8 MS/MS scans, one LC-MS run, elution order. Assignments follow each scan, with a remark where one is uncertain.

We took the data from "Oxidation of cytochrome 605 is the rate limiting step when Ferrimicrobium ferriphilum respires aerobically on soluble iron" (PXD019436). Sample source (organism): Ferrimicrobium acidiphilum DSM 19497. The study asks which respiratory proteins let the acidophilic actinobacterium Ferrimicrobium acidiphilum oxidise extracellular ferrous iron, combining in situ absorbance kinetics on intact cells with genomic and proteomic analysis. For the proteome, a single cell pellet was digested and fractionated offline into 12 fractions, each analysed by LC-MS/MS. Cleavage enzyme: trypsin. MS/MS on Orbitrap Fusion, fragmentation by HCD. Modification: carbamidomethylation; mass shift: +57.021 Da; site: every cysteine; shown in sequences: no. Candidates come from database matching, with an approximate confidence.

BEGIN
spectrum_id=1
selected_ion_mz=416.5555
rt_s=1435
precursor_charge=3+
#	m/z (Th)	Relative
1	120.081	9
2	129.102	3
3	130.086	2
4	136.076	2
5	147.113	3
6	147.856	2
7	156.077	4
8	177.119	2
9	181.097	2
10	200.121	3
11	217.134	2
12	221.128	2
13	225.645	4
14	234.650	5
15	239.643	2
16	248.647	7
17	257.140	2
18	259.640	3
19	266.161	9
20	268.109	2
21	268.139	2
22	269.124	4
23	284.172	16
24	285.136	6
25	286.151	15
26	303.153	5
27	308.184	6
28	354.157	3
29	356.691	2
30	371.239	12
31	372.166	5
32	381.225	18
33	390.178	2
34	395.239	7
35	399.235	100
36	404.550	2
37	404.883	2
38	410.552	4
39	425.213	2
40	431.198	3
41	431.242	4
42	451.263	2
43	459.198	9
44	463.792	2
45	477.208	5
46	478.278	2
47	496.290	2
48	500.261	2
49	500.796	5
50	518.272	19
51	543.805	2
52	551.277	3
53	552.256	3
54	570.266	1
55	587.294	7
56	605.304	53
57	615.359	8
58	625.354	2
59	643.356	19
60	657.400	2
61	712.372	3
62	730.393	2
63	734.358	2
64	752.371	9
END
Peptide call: ERLPFSSFHK
Reliability: secure, 99%
Other possibilities: none
Mass error: -0.9 ppm | Share of listed intensity explained: 84% | Precursor neutral mass: 1246.645 Da
Ion assignments:
147.113 y1
284.172 y2
431.242 y3
518.272 y4
259.640 y4^2
605.304 y5
303.153 y5^2
752.371 y6
425.213 y7^2
286.151 b2
399.235 b3
200.121 b3^2
496.290 b4
248.647 b4^2
643.356 b5
730.393 b6
551.277 b9^2
129.102 y1-18
130.086 y1-17
266.161 y2-18
500.261 y4-18
587.294 y5-18
734.358 y6-18
268.139 b2-18
269.124 b2-17
381.225 b3-18
478.278 b4-18
239.643 b4-18^2
712.372 b6-18
356.691 b6-18^2
371.239 a3
615.359 a5
410.552 precursor-18^3
257.140 int. FH-28
285.136 int. FH
354.157 int. SFH-18
372.166 int. SFH
459.198 int. SSFH
120.081 Imm-F

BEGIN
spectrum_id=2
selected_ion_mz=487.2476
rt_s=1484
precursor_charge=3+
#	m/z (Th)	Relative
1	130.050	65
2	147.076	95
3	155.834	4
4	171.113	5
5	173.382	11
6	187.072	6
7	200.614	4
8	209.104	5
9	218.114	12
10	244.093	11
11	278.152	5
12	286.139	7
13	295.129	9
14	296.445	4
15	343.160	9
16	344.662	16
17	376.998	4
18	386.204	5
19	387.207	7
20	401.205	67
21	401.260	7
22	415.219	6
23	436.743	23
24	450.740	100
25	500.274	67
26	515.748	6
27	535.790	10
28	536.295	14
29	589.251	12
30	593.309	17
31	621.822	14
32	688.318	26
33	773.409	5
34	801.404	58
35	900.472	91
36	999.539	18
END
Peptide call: AHQHDVLVVADGAQ
Reliability: secure, 99%
Other possibilities: none
Mass error: -0.4 ppm | Share of listed intensity explained: 88% | Precursor neutral mass: 1458.721 Da
Ion assignments:
147.076 y1
218.114 y2
209.104 b2
589.251 b5
295.129 b5^2
688.318 b6
344.662 b6^2
801.404 b7
401.205 b7^2
900.472 b8
450.740 b8^2
999.539 b9
500.274 b9^2
535.790 b10^2
593.309 b11^2
621.822 b12^2
130.050 y1-17
773.409 a7
171.113 int. VA
187.072 int. AD
244.093 int. ADG
286.139 int. VAD
343.160 int. VADG

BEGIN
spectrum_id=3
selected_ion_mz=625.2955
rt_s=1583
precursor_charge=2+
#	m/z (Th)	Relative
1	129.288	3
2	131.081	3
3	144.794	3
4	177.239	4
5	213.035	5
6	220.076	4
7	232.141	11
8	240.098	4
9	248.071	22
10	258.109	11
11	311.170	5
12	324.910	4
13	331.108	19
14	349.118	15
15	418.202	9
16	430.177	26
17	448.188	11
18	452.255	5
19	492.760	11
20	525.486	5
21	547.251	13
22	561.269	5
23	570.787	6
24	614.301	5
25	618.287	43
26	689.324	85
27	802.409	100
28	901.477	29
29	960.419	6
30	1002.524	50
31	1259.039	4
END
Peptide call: SCTVLAAQ(+0.98)ADGR
Reliability: secure, 99%
Other possibilities: none
Mass error: -0.3 ppm | Share of listed intensity explained: 87% | Precursor neutral mass: 1248.576 Da
Ion assignments:
232.141 y2
418.202 y4
547.251 y5
618.287 y6
689.324 y7
802.409 y8
901.477 y9
1002.524 y10
248.071 b2
349.118 b3
448.188 b4
561.269 b5
492.760 y10-18^2
331.108 b3-18
430.177 b4-18
614.301 b6-18
220.076 a2

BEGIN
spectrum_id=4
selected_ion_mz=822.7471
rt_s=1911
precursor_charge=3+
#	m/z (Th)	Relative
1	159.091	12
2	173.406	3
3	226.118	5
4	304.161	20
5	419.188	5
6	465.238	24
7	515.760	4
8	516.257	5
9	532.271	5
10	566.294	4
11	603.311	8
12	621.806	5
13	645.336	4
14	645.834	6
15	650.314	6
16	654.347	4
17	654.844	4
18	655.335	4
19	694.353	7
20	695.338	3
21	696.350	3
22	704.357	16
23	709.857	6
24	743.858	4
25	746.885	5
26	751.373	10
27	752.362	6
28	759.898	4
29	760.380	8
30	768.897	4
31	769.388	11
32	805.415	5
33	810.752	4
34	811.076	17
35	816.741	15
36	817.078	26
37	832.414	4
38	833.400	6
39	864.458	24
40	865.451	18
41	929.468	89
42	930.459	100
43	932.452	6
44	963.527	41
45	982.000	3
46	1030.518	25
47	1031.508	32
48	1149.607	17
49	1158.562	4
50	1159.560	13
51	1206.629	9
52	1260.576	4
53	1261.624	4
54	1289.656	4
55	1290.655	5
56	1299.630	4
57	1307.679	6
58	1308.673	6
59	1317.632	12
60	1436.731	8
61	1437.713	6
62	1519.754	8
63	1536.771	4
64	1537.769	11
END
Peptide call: VTDLHQGIVWGTQ(+0.98)TPQTAIDER
Reliability: secure, 98%
Other possibilities: none
Mass error: +0.3 ppm | Share of listed intensity explained: 67% | Precursor neutral mass: 2465.219 Da
Ion assignments:
304.161 y2
419.188 y3
532.271 y4
603.311 y5
704.357 y6
832.414 y7
929.468 y8
465.238 y8^2
1030.518 y9
515.760 y9^2
1159.560 y10
1317.632 y12
752.362 y13^2
566.294 b5
694.353 b6
751.373 b7
864.458 b8
963.527 b9
1149.607 b10
1206.629 b11
1307.679 b12
654.347 b12^2
1436.731 b13
1537.769 b14
769.388 b14^2
621.806 y11-18^2
1299.630 y12-18
650.314 y12-18^2
1289.656 b12-18
1290.655 b12-17
645.336 b12-18^2
645.834 b12-17^2
709.857 b13-18^2
1519.754 b14-18
760.380 b14-18^2
816.741 precursor-18^3
817.078 precursor-17^3
226.118 int. PQ
159.091 Imm-W
654.844 b12^2 isotope
1308.673 b12 isotope

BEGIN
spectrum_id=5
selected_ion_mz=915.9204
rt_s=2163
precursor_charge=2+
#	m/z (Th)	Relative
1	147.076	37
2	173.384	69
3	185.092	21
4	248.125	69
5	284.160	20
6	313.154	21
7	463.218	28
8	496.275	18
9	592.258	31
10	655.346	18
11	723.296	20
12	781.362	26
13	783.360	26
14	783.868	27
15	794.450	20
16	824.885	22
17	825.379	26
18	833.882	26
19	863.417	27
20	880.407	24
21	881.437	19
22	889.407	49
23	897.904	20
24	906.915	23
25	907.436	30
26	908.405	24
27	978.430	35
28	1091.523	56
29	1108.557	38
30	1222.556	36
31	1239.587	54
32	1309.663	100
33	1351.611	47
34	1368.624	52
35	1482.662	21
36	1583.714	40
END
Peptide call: QFGPDHVVDLMEGGTTQ
Reliability: probable, 90%
Other possibilities: none
Mass error: +0.5 ppm | Share of listed intensity explained: 54% | Precursor neutral mass: 1829.826 Da
Ion assignments:
147.076 y1
248.125 y2
463.218 y5
592.258 y6
723.296 y7
781.362 b7
1239.587 b11
1368.624 b12
1482.662 b14
1583.714 b15
978.430 b9-17
1091.523 b10-17
1222.556 b11-17
1351.611 b12-17
783.360 b15-18^2
833.882 b16-18^2
906.915 precursor-18^2
783.868 b15-18^2 isotope

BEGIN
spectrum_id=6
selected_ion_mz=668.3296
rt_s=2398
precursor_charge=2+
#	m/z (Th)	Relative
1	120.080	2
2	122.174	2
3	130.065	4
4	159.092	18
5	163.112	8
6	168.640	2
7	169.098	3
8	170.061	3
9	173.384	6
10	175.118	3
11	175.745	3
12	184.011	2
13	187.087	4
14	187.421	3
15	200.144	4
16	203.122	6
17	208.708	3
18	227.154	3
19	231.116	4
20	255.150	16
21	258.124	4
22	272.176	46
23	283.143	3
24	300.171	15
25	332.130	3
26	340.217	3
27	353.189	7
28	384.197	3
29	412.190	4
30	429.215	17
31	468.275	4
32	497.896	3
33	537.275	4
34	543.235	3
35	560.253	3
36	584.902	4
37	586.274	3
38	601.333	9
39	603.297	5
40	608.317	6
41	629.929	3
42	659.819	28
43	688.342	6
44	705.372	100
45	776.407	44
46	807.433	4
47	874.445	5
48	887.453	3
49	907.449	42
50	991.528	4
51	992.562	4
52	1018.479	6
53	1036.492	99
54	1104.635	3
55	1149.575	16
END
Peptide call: WLEMAPAGFSAR
Reliability: secure, 99%
Other possibilities: none
Mass error: +0.4 ppm | Share of listed intensity explained: 76% | Precursor neutral mass: 1334.645 Da
Ion assignments:
175.118 y1
537.275 y5
608.317 y6
705.372 y7
353.189 y7^2
776.407 y8
907.449 y9
1036.492 y10
1149.575 y11
300.171 b2
429.215 b3
560.253 b4
688.342 y7-17
1018.479 y10-18
272.176 a2
659.819 precursor-17^2
169.098 int. AP
332.130 int. EMA
120.080 Imm-F
159.092 Imm-W

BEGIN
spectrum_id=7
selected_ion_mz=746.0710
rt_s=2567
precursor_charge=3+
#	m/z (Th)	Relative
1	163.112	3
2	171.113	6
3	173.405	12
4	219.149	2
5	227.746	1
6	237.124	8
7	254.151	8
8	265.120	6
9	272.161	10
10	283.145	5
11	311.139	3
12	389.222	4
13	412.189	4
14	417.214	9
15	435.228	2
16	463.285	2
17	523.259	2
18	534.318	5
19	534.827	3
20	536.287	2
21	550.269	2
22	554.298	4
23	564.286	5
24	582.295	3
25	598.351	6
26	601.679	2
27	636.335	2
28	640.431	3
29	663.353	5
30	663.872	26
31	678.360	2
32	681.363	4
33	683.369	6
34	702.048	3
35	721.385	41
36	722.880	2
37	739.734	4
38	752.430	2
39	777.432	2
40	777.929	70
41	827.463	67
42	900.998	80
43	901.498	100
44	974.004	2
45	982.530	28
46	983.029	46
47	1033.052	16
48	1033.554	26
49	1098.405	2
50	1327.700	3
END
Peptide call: GLTYFVLDMQAAGVEVRPLR as its M+1 isotope
Reliability: secure, 99%
Other possibilities: none
Share of listed intensity explained: 91% | Precursor neutral mass: 2235.191 Da (M+1 peak)
Ion assignments:
640.431 y5
463.285 y8^2
534.318 y10^2
598.351 y11^2
663.872 y12^2
721.385 y13^2
777.929 y14^2
827.463 y15^2
900.998 y16^2
982.530 y17^2
1033.052 y18^2
171.113 b2
272.161 b3
435.228 b4
582.295 b5
681.363 b6
254.151 b3-18
417.214 b4-18
564.286 b5-18
663.353 b6-18
554.298 a5
739.734 precursor-18^3
237.124 int. TY-28
265.120 int. TY
283.145 int. YF-28
311.139 int. YF
412.189 int. TYF
901.498 y16^2 isotope
983.029 y17^2 isotope
1033.554 y18^2 isotope

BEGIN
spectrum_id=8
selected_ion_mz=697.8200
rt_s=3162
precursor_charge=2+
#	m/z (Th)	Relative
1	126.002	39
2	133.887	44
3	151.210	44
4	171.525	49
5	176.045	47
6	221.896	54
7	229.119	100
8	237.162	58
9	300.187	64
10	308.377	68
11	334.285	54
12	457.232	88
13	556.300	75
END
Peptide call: DLIDVLSNFDDE
Reliability: favoured, 75%
Other possibilities: none
Precursor neutral mass: 1393.625 Da
Ion assignments:
229.119 b2
457.232 b4
556.300 b5